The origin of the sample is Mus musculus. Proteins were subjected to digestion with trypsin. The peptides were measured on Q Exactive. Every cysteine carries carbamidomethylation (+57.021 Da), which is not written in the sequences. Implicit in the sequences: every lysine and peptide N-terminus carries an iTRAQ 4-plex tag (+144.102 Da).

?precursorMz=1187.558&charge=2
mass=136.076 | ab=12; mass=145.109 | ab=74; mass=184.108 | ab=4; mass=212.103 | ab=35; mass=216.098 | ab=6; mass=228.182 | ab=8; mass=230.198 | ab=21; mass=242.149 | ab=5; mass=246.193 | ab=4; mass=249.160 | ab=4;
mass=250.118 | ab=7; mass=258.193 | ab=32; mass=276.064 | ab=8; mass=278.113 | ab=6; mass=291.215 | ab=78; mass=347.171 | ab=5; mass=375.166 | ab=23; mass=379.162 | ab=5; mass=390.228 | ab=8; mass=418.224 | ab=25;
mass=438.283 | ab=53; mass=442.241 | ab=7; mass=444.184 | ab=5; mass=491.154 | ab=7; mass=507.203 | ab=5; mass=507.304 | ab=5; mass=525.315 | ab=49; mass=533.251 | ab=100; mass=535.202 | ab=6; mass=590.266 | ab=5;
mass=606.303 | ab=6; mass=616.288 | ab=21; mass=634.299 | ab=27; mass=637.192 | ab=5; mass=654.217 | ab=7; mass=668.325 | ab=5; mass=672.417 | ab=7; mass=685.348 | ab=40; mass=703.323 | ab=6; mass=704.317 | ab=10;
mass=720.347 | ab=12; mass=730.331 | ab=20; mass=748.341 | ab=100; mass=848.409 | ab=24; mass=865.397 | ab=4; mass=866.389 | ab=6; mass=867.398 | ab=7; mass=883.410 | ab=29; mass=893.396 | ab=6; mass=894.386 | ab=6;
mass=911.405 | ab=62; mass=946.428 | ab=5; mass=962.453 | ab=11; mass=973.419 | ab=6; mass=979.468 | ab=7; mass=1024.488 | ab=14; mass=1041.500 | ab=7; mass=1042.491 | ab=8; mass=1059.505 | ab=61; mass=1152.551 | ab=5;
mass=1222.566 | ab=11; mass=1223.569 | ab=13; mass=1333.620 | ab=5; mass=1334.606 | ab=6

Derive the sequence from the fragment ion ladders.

At charge 2+, a precursor m/z of 1187.558 gives a neutral mass of 2373.101 Da.

The y series is read from the C-terminus and starts from water plus a proton (19.018):
y1 291.215: +272.197 = K(+144.10)
y2 438.283: +147.068 = F
y3 525.315: +87.032 = S
y4 685.348: +160.033 = C(+57.02)
y5 848.409: +163.061 = Y
y6 962.453: +114.044 = N
y7 1059.505: +97.052 = P
y8 1222.566: +163.061 = Y
Step from the final y ion to the whole peptide (MH+): 1151.54 = a gap of unknown composition

Starting from a proton (1.007), the b series reads from the N-terminus:
b1 258.193: +257.186 = L/I with the terminal +144.10
b2 418.224: +160.031 = C(+57.02)
b3 533.251: +115.027 = D
b4 634.299: +101.048 = T
b5 748.341: +114.042 = N
b6 911.405: +163.064 = Y
b7 1024.488: +113.083 = L/I
b8 1152.551: +128.063 = Q

The sequence assigned to this spectrum is ICDTNYIQYPNYCSFK, and its computed mass is 2373.101 Da. Note that the steps do not separate L from I.

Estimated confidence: 99%
Assignments:
136.076	immonium Y
145.109	tag ion
184.108	internal PN-28
212.103	internal PN
216.098	internal TN
230.198	a1
242.149	internal IQ
250.118	internal NY-28
258.193	b1
276.064	internal CD
278.113	internal NY
291.215	y1
375.166	internal YPN
379.162	internal TNY
390.228	a2
418.224	b2
438.283	y2
491.154	internal CDTN
507.304	y3-18
525.315	y3
533.251	b3
606.303	a4
616.288	b4-18
634.299	b4
668.325	y4-17
685.348	y4
720.347	a5
730.331	b5-18
748.341	b5
848.409	y5
883.410	a6
893.396	b6-18
894.386	b6-17
911.405	b6
962.453	y6
1024.488	b7
1041.500	y7-18
1059.505	y7
1152.551	b8
1222.566	y8
1223.569	y8 13C